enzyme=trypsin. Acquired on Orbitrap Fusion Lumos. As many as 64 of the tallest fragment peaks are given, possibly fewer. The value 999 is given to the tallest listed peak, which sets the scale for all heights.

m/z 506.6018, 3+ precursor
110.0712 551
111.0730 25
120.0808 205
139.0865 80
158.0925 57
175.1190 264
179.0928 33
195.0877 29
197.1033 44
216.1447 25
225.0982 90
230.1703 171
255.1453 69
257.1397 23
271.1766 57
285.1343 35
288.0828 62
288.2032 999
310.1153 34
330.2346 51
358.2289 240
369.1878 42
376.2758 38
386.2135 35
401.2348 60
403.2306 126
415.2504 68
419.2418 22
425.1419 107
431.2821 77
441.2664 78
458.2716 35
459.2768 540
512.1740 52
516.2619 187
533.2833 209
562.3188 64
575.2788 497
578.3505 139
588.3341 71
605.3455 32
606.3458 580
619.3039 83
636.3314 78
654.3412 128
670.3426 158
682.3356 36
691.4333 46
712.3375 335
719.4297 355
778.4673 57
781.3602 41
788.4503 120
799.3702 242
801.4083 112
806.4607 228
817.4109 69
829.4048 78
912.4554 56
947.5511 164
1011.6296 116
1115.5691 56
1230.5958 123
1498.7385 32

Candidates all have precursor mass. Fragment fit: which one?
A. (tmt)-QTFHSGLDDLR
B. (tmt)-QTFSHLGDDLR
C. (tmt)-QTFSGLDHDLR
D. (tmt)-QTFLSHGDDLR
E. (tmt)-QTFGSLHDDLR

D, sequence (tmt)-QTFLSHGDDLR. Matched b and y ions per candidate: 9 for A, 10 for B, 9 for C, 14 for D and 9 for E.

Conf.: near certain, 99%
Assignments: imm H at 110.0712, imm H iso1 at 111.0730, imm F at 120.0808, y1-NH3 at 158.0925, y1 at 175.1190, int HG at 195.0877, int SH-CO at 197.1033, int SH at 225.0982, whole tag at 230.1703, y2-NH3 at 271.1766, int GDD at 288.0828, y2 at 288.2032, int HGD at 310.1153, a1 at 330.2346, b1 at 358.2289, y3 at 403.2306, int HGDD at 425.1419, a2 at 431.2821, b2-H2O at 441.2664, b2 at 459.2768, y5 at 575.2788, a3 at 578.3505, b3-H2O at 588.3341, b3 at 606.3458, a4 at 691.4333, y6 at 712.3375, b4 at 719.4297, a5 at 778.4673, y7-H2O at 781.3602, b5-H2O at 788.4503, y7 at 799.3702, b5 at 806.4607, y8 at 912.4554, b8 at 1115.5691, b9 at 1230.5958